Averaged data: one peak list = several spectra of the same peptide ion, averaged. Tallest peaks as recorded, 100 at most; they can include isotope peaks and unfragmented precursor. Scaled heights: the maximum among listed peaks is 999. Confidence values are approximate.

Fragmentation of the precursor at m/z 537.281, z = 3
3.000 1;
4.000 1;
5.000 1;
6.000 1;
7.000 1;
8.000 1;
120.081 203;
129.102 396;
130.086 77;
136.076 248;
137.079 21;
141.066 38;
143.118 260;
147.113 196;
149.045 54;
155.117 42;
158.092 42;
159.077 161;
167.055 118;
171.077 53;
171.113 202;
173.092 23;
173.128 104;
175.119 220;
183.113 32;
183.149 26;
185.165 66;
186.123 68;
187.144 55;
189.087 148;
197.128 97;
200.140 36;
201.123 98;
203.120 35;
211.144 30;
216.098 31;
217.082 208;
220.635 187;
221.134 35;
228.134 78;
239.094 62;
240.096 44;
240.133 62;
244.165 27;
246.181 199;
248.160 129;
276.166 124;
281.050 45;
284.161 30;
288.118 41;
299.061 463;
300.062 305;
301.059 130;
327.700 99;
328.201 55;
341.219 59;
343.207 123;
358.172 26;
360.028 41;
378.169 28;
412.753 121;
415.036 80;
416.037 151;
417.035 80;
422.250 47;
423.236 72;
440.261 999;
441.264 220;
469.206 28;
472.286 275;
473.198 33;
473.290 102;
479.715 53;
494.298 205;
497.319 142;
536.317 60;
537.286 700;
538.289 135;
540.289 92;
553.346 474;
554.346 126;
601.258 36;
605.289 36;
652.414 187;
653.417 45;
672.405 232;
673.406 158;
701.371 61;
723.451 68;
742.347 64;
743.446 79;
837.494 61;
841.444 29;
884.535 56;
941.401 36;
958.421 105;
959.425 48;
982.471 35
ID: SEANAQATNAVIPPAR
Posterior probability: 99%
Modified residues: none
Molecular formula: C67H112N22O24
Theoretical neutral mass: 1608.8220 Da
Matched intensity: 38%
Source protein: Uncharacterized protein YidQ (yidQ, P0ADM4)
Species: Escherichia coli
Peak annotations: 175.119 y1 | 343.207 y3 | 440.261 y4 | 220.635 y4++ | 553.346 y5 | 652.414 y6 | 723.451 y7 | 837.494 y8 | 217.082 b2 | 288.118 b3 | 473.198 b5 | 601.258 b6 | 958.421 b10 | 158.092 y1-NH3 | 422.250 y4-H2O | 423.236 y4-NH3 | 941.401 b10-NH3 | 189.087 a2 | 537.286 precursor+++ | 358.172 internal ATNA | 221.134 y4++ isotope | 441.264 y4 isotope | 554.346 y5 isotope | 653.417 y6 isotope | 959.425 b10 isotope

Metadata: organism=Escherichia coli. MS/MS fragmentation: HCD.